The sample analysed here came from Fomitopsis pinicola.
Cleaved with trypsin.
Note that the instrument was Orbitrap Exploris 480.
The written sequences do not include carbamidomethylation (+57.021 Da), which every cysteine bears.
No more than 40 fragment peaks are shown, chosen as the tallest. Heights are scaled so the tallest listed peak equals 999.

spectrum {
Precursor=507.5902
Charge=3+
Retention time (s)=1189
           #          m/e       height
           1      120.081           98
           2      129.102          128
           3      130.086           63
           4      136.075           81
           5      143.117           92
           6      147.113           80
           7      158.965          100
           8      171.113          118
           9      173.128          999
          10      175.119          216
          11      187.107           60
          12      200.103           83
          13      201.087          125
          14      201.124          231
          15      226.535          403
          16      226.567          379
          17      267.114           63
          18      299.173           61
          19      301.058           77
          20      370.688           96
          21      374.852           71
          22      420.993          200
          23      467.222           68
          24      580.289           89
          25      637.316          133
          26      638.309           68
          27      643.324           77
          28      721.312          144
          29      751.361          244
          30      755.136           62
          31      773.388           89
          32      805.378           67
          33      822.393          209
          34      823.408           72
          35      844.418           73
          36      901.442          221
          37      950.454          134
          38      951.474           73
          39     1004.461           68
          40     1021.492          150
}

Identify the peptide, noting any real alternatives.
1. SIEAVAQANGPNGHR | very high, 99%

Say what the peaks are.
175.12 y1; 580.29 y5; 637.32 y6; 751.36 y7; 822.39 y8; 950.45 y9; 1021.49 y10; 201.12 b2; 805.38 y8-17; 467.22 y9-17^2; 1004.46 y10-17; 173.13 a2; 143.12 internal-AV-28; 171.11 internal-AV; 200.10 internal-AQ; 201.09 internal-EA; 299.17 internal-VAQ